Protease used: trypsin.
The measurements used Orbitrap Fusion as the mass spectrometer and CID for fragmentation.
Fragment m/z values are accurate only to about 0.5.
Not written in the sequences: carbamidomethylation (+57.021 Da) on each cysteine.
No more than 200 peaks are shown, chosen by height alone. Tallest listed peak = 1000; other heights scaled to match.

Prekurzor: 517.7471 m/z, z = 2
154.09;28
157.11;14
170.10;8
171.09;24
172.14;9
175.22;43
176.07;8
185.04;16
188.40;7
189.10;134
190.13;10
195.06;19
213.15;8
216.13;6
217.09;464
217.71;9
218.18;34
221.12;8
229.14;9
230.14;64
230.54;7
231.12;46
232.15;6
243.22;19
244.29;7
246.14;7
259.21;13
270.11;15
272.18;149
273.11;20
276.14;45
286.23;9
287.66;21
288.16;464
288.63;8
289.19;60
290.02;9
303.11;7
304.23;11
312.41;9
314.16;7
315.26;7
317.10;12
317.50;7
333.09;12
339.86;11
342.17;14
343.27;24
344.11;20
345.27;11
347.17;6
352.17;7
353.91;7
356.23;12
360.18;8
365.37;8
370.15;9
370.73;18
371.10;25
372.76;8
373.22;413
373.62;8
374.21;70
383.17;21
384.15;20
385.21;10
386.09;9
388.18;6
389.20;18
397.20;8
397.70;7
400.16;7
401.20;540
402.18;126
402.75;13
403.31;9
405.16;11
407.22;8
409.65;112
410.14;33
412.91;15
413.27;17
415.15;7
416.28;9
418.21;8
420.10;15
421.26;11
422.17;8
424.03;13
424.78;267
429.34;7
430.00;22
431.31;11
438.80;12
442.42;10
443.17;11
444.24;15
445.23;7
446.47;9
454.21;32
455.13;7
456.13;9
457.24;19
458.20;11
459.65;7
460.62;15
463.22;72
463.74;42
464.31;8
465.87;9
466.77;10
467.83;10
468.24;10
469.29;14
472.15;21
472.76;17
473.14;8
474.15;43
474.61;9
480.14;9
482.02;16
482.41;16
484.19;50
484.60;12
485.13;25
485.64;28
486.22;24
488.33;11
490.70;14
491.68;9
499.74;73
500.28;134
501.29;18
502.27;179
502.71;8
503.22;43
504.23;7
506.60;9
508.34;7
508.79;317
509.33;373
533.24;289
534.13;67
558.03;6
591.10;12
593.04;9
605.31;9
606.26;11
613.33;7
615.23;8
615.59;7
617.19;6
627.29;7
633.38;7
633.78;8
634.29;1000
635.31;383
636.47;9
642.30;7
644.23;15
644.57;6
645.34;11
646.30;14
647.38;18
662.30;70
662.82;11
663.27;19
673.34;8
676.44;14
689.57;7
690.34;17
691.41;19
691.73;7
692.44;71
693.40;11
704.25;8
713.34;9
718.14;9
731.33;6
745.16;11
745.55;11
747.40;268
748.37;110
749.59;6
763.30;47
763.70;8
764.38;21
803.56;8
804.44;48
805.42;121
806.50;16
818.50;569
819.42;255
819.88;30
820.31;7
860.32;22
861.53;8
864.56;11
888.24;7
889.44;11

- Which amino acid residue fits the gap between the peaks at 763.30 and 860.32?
  The step is 97.02; proline (P) has residue mass 97.05 and matches it.

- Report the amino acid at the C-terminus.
  Arginine, written R.

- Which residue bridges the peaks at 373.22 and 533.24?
  The residue mass of cysteine (C) with carbamidomethylation is 160.03, which matches the gap of 160.02.

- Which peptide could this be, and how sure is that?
  SEAITCTPR
How sure: secure, 99%
Could also be: nothing close

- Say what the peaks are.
  y1 = 175.22 | y2 = 272.18 | y3 = 373.22 | y4 = 533.24 | y5 = 634.29 | y6 = 747.40 | y7 = 818.50 | y7++ = 409.65 | b2 = 217.09 | b3 = 288.16 | b4 = 401.20 | b5 = 502.27 | b6 = 662.30 | b7 = 763.30 | b8 = 860.32 | b4-H2O = 383.17 | b5-H2O = 484.19 | a2 = 189.10 | parent-H2O++ = 508.79 | b4 M+1 = 402.18 | y4 M+1 = 534.13 | y5 M+1 = 635.31 | y6 M+1 = 748.37 | y7 M+1 = 819.42